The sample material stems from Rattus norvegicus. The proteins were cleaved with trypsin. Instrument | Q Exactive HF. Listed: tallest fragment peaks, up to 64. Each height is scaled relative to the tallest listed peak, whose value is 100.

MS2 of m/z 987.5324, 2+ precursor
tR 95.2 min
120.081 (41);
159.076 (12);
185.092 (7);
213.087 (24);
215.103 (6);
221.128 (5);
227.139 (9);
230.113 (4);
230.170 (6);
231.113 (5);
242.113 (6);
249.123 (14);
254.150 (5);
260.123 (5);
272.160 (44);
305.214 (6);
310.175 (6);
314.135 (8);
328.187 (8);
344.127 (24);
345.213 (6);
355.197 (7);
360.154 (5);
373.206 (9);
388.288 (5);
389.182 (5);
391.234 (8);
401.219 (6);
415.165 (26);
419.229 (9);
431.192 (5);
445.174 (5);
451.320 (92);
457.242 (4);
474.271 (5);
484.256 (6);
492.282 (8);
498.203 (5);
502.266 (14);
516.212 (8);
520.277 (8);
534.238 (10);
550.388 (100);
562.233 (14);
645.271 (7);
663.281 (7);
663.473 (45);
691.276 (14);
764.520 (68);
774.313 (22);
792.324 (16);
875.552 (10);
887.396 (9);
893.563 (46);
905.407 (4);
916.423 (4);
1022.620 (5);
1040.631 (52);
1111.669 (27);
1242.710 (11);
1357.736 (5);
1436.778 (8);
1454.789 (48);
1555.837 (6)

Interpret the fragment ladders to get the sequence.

Precursor (2+) at m/z 987.5324: neutral mass 1973.050 Da.

Series: y; read from: C-terminus; start: water plus a proton (19.018):
y1 451.320: +432.302 = K(+304.21)
y2 550.388: +99.068 = V
y3 663.473: +113.085 = L/I
y4 764.520: +101.047 = T
y5 893.563: +129.043 = E
y6 1040.631: +147.068 = F
y7 1111.669: +71.038 = A
y8 1242.710: +131.041 = M
y9 1357.736: +115.026 = D
y10 1454.789: +97.053 = P
y11 1555.837: +101.048 = T
From the last y ion up to MH+: 418.22 = an unassigned stretch

Beginning at a proton (1.007), read the b ions from the N-terminus:
b2 159.076: +158.069 = possibly A + S, or G + T (order not shown)
b3 272.160: +113.084 = L/I
b4 419.229: +147.069 = F
b5 520.277: +101.048 = T

That gives (158.069 Da)LFTPDMAFETLVK(tmtpro); these steps do not settle the rest. L = Leu or Ile.

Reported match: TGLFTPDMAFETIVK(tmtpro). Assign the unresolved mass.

- TG: calculated 158.069, observed 158.069
Total: 1973.050 Da calculated, 1973.050 Da from the precursor.

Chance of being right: 0.99
Identified fragments:
451.320	y1
550.388	y2
663.473	y3
764.520	y4
893.563	y5
1040.631	y6
1111.669	y7
1242.710	y8
1357.736	y9
1454.789	y10
1555.837	y11
159.076	b2
272.160	b3
419.229	b4
520.277	b5
875.552	y5-H2O
1022.620	y6-H2O
1436.778	y10-H2O
254.150	b3-H2O
401.219	b4-H2O
502.266	b5-H2O
916.423	b9-H2O
391.234	a4
492.282	a5
185.092	int(PD-CO)
213.087	int(PD)
221.128	int(FT-CO)
231.113	int(FT-H2O)
249.123	int(FT)
314.135	int(TPD)
344.127	int(PDM)
415.165	int(PDMA)
445.174	int(TPDM)
562.233	int(PDMAF)
691.276	int(PDMAFE)
120.081	imm F
305.214	tag ion